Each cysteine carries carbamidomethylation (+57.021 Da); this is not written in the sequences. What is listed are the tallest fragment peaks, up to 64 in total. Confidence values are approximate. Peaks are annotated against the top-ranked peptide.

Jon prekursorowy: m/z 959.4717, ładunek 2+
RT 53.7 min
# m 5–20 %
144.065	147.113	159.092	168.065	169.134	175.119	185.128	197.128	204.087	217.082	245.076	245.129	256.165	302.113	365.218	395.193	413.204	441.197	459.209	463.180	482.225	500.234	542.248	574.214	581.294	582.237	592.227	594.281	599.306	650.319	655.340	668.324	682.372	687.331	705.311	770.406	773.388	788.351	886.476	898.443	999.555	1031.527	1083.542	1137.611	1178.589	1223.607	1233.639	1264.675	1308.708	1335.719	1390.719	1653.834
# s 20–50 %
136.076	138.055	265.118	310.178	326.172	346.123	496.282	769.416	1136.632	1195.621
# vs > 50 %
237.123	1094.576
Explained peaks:
136.076,immonium Y
147.113,y1
169.134,internal-PV-CO
197.128,internal-PV
217.082,internal-TD
237.123,a2
245.076,internal-DE
265.118,b2
310.178,y2
326.172,internal-PVE
346.123,internal-TDE
413.204,internal-PVES
459.209,internal-TDEL
463.180,b4-H2O
496.282,y4
500.234,internal-PVESS
592.227,b5-H2O
599.306,internal-PVESSV
682.372,y6
705.311,b6-H2O
769.416,y7
898.443,y8
1094.576,y10
1178.589,y11-NH3
1195.621,y11
1308.708,y12
1653.834,y15
ID: TYTDELTPVESSVSVYK [very high, 99%]
Modifications: none
Monoisotopic mass: 1916.9255 Da
Bond coverage: 10 of 16
Order not fixed by the main ion series: T1-Y2, T3-E5, P8-V9, S12-V13, S14-V15
Likely interfering peptide: ALAYYAQHLLTTNQPGR, 2+, precursor 959.00. Ions: y1 175.119, b2 185.128, b3 256.165, y7 773.388, y8 886.476, y9 999.555, b9 1031.527, y11 1264.675, y12 1335.719

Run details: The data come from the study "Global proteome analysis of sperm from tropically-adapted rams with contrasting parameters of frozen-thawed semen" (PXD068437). The sample material stems from Ovis aries. Label-free shotgun proteomics of sperm from tropically adapted hair rams classified as high or low semen freezability based on the loss of post-thaw motility. Each ram contributed two pooled sperm samples, from odd- and even-numbered collection days, each run in technical duplicate. The aim was to find proteins linked to sperm cryotolerance. Recorded for this sample: strain: hair sheep. Proteins were proteolysed with trypsin. The data come from Q Exactive Plus.